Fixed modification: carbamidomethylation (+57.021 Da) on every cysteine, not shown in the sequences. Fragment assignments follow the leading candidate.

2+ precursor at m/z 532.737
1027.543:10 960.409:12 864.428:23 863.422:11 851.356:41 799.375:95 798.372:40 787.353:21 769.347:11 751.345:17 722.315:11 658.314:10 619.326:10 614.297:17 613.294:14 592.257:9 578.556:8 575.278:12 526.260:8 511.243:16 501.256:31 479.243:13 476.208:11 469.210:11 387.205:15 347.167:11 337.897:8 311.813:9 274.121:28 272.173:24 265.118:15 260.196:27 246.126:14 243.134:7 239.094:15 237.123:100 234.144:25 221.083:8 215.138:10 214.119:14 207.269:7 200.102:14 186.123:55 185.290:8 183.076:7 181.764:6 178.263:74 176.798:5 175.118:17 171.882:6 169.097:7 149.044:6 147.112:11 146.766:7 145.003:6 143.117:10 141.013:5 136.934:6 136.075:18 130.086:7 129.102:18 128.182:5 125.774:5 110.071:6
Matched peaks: 175.118 y_1 +R, 347.167 y_3 +GD, 476.208 y_4 +E, 575.278 y_5 +V, 722.315 y_6 +M(+15.99), 851.356 y_7 +E, 214.119 b_2 +NV, 658.314 y_6-64, 787.353 y_7-64, 186.123 a_2
Likeliest peptide: NVEM(+15.99)VEGDR
Probability correct: 99%
Could also be: none close
Mods: oxidation on M4
Formula: C41H69N13O18S
Theoretical neutral mass: 1063.4604 Da
Intensity explained: 18%
Cleavages seen: 6 of 8
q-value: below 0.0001
From protein: hexokinase (HK1, A0A8I5P3E1)
Stretches of unproven order: N1-V2, G7-D8

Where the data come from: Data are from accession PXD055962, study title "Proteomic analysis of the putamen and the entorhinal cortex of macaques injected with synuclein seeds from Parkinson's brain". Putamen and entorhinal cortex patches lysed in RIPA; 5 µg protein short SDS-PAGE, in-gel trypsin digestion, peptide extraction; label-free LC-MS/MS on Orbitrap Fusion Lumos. Conditions of this sample: organism: Papio (baboon). The proteins had been digested by trypsin. Run on Orbitrap Fusion Lumos, fragmented with HCD.